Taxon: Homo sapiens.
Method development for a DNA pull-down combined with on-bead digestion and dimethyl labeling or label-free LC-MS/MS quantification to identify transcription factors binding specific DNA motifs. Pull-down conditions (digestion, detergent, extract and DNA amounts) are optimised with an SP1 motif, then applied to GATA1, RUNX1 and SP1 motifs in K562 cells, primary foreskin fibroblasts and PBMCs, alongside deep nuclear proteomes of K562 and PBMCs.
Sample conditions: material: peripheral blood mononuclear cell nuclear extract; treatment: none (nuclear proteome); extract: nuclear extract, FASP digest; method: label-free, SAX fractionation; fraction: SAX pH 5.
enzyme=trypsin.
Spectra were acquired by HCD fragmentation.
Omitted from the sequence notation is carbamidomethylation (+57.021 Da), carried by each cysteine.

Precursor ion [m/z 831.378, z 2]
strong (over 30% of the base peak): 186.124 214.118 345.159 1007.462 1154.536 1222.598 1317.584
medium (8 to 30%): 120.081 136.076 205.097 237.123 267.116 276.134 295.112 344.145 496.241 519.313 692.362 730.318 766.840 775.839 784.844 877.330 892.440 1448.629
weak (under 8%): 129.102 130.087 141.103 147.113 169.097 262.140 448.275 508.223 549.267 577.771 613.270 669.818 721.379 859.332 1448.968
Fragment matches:
147.11 → y(1) +K
448.28 → y(4) +STI
519.31 → y(5) +A
721.38 → y(7) +SD
892.44 → y(9) +GN
1007.46 → y(10) +N[+0.9840]
1154.54 → y(11) +F
577.77 → y(11)^2
1317.58 → y(12) +Y
1448.63 → y(13) +M
214.12 → b(2) +NV
345.16 → b(3) +M
508.22 → b(4) +Y
129.10 → y(1)-H2O
130.09 → y(1)-NH3
186.12 → a(2)
267.12 → int. MY-CO
295.11 → int. MY
120.08 → imm. F
136.08 → imm. Y
Assignment: NVMYFN[+0.9840]GNSDASTIK (confidence 0.99)
Protein match: Coagulation factor V (F5, P12259)
Residues: 2014-2028
Organism: Homo sapiens
Observed mass: 1660.741 Da
Residues whose order the peaks leave open: N1-V2, G7-N8, S9-D10, S12-I14